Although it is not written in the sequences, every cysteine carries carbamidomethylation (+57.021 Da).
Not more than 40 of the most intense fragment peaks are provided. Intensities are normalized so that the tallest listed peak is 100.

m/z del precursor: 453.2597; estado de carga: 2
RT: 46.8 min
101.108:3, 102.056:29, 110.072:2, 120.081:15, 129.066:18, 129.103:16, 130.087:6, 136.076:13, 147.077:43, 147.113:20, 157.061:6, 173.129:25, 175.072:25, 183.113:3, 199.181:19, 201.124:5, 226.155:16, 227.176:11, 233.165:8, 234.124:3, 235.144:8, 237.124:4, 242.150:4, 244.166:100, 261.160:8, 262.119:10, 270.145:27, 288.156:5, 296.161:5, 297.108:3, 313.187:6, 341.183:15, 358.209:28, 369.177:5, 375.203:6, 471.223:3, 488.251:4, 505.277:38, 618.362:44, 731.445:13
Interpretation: SSLLFNPK
Assignment confidence: 99%
Competing matches: n/a
Intensity explained: 84%
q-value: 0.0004
Neutral mass: 904.505 Da
Stretches of unproven order: none
Peak labels: {"y(2)": 244.166, "y(5)": 618.362, "a(2)": 147.077, "y(4)": 505.277, "y(3)": 358.209, "b(3)-H2O": 270.145, "int. SL-CO": 173.129, "b(2)": 175.072, "y(1)": 147.113, "int. LL-CO": 199.181, "y(2)-H2O": 226.155, "y(1)-H2O": 129.103, "imm(F)": 120.081, "y(3)-NH3": 341.183, "y(6)": 731.445, "int. LL": 227.176, "int. FN": 262.119, "int. LF-CO": 233.165, "int. LF": 261.160, "y(1)-NH3": 130.087, "b(2)-H2O": 157.061, "int. LFN": 375.203, "int. SL": 201.124, "b(3)": 288.156, "y(4)-NH3": 488.251, "int. SL-H2O": 183.113, "int. FN-CO": 234.124, "imm(K)": 101.108}

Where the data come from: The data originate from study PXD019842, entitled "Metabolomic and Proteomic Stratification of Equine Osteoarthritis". The origin of the sample is Equus caballus. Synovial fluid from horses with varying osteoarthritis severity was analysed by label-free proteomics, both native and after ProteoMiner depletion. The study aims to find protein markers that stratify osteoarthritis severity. Recorded for this sample: material: synovial fluid; extract: ProteoMiner depleted. Protein cleavage by trypsin. Instrument | Q Exactive.